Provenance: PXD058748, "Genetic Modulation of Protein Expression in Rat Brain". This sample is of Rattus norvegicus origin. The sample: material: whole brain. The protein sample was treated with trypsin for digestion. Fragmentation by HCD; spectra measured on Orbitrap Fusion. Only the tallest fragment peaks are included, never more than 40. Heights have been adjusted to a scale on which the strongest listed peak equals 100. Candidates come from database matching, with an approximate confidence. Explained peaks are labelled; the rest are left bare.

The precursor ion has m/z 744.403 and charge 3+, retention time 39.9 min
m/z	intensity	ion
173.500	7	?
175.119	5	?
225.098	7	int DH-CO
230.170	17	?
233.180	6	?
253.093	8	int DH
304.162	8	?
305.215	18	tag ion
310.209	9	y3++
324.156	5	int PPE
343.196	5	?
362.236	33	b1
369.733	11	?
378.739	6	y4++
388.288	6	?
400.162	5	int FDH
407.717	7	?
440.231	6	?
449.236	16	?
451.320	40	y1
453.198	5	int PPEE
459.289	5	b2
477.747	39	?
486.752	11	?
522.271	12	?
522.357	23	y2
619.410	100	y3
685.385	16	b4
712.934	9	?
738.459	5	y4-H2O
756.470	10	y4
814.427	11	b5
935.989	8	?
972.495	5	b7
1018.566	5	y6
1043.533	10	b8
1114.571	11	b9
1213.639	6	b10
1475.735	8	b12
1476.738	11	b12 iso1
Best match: [TMTpro]-GPPEETGAAVFDHPAK[TMTpro] [99%]
Mods: a TMTpro tag on the N-terminus and a TMTpro tag on K16
Elemental formula: C88[13C]14H157N21[15N]4O30
Calculated monoisotopic mass: 2230.1879 Da
Explained intensity: 67%
Bond coverage: 12 of 15
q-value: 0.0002